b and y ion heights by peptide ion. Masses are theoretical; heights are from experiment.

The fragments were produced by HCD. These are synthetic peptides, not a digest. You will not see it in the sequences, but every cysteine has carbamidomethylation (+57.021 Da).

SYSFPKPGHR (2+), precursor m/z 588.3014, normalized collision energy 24
175.119=23 "y1"
251.103=22 "b2"
338.135=30 "b3"
346.204=18 "y6(2+)"
419.738=22 "y7(2+)"
463.254=38 "y8(2+)"
466.252=37 "y4"
544.785=5 "y9(2+)"
594.347=4 "y5"
691.400=100 "y6"
838.468=5 "y7"
925.500=25 "y8"
1001.484=16 "b9"

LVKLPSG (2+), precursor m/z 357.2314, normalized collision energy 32
163.071=7 "y2"
213.160=4 "b2"
260.124=100 "y3"
341.255=16 "b3"
373.208=15 "y4"
454.339=10 "b4"
501.303=15 "y5"
600.372=6 "y6"

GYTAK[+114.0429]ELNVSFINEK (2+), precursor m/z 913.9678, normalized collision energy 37
147.113=30 "y1"
221.092=49 "b2"
276.155=27 "y2"
322.140=44 "b3"
390.198=100 "y3"
393.177=6 "b4"
503.282=51 "y4"
589.296=2 "b10(2+)"
635.315=9 "b5"
650.351=28 "y5"
719.372=6 "b12(2+)"
737.383=66 "y6"
764.357=5 "b6"
836.451=18 "y7"
877.441=6 "b7"
950.494=26 "y8"
1063.578=21 "y9"
1192.621=20 "y10"
1434.759=5 "y11"

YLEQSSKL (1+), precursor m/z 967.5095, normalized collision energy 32
260.197=42 "y2"
277.155=100 "b2"
347.229=32 "y3"
406.197=63 "b3"
434.261=53 "y4"
534.256=53 "b4"
562.320=46 "y5"
621.288=24 "b5"
691.362=55 "y6"
836.415=23 "b7"

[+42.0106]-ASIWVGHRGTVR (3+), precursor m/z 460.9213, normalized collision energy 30
175.119=5 "y1"
201.087=3 "b2"
314.171=3 "b3"
363.212=2 "y6(2+)"
391.723=15 "y7(2+)"
432.257=2 "y4"
441.257=27 "y8(2+)"
500.250=1 "b4"
534.297=100 "y9(2+)"
590.839=14 "y10(2+)"
634.355=25 "y11(2+)"

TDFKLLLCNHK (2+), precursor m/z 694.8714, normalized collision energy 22
147.113=6 "y1"
217.082=4 "b2"
284.172=4 "y2"
364.150=6 "b3"
398.215=4 "y3"
492.245=7 "b4"
513.300=7 "y8(2+)"
558.245=16 "y4"
586.834=100 "y9(2+)"
605.329=16 "b5"
621.819=9 "b10(2+)"
644.348=3 "y10(2+)"
671.329=24 "y5"
718.413=16 "b6"
784.413=27 "y6"
831.497=10 "b7"
897.497=25 "y7"
991.528=3 "b8"
1025.592=4 "y8"
1105.571=3 "b9"
1242.630=4 "b10"

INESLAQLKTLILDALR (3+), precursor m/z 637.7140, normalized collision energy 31
175.119=2 "y1"
228.134=56 "b2"
357.177=18 "b3"
444.209=9 "b4"
474.267=2 "y4"
521.835=6 "y9(2+)"
557.293=2 "b5"
578.377=13 "y10(2+)"
587.351=3 "y5"
628.330=3 "b6"
642.406=22 "y11(2+)"
677.924=86 "y12(2+)"
734.466=53 "y13(2+)"
756.389=5 "b7"
777.983=85 "y14(2+)"
842.504=100 "y15(2+)"
899.525=93 "y16(2+)"
1042.662=47 "y9"
1155.746=22 "y10"
1283.805=11 "y11"
1354.842=7 "y12"

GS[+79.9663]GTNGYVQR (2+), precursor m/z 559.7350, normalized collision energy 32
175.119=36 "y1"
303.178=39 "y2"
402.246=45 "y3"
565.309=35 "y4"
622.331=100 "y5"
736.374=49 "y6"
837.421=18 "y7"
894.443=3 "y8"